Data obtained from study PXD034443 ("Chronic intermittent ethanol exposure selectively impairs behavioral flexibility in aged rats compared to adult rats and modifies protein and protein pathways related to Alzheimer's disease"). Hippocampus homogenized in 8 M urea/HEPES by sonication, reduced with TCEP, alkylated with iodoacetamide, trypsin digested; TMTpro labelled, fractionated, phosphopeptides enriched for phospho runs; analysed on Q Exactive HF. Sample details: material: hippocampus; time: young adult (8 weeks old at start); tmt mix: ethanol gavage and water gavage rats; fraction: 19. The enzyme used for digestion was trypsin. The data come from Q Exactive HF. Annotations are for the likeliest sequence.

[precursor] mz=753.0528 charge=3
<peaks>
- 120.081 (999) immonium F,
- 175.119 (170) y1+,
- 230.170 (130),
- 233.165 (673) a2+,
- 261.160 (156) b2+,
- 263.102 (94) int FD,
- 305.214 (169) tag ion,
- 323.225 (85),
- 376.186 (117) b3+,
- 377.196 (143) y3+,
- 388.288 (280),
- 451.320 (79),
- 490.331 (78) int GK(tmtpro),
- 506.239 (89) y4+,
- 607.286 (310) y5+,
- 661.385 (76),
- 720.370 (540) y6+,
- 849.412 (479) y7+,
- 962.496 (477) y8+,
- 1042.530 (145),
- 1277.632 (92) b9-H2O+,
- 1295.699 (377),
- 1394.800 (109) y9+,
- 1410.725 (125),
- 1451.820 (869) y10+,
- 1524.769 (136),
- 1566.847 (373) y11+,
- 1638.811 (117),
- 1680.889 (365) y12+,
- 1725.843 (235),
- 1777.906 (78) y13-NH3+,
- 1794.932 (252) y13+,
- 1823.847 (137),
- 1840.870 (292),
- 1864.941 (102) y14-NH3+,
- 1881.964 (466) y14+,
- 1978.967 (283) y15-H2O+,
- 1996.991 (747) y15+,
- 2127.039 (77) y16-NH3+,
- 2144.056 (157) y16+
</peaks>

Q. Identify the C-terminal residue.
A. R = arginine.

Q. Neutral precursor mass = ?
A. 2256.137 Da, calculated as (m/z − 1.00728) × 3.

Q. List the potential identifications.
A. LFDSNNDGK(tmtpro)LELTEMAR
Conf.: high
Next best: none

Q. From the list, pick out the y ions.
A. y1, y3, y4, y5, y6, y7, y8, y9, y10, y11, y12, y13, y14, y15 and y16.